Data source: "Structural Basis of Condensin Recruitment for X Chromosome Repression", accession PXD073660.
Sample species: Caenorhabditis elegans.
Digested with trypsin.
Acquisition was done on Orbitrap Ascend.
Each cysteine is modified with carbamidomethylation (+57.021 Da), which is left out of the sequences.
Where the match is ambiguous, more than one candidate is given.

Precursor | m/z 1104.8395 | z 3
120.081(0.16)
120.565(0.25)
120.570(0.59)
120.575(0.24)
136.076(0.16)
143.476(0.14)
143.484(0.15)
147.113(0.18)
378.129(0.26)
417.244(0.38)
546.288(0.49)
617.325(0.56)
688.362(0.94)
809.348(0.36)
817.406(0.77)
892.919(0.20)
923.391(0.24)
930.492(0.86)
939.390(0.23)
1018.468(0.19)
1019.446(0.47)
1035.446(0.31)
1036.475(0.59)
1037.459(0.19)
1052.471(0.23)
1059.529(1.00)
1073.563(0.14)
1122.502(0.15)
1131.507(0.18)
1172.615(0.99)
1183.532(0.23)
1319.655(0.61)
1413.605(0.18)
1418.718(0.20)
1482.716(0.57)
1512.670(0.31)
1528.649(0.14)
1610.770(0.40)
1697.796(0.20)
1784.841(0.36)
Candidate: QYM[+31.9898]EQLNIFDDVSSGAYM[+15.9949]LELEAAENGVK (80%)
Measured neutral mass: 3311.497 Da
Fragment ions: 147.113: y(1)+, 417.244: y(4)+, 546.288: y(5)+, 617.325: y(6)+, 688.362: y(7)+, 817.406: y(8)+, 930.492: y(9)+, 1059.529: y(10)+, 1172.615: y(11)+, 1319.655: y(12)+, 1482.716: y(13)+, 1610.770: y(15)+, 1697.796: y(16)+, 1784.841: y(17)+, 892.919: y(17)++, 939.390: b(7)+, 1052.471: b(8)+, 1528.649: b(12)+, 1418.718: y(13)-CH4SO+, 1122.502: y(21)-NH3++, 1035.446: b(8)-NH3+, 378.129: internal FDD, 120.081: imm F, 136.076: imm Y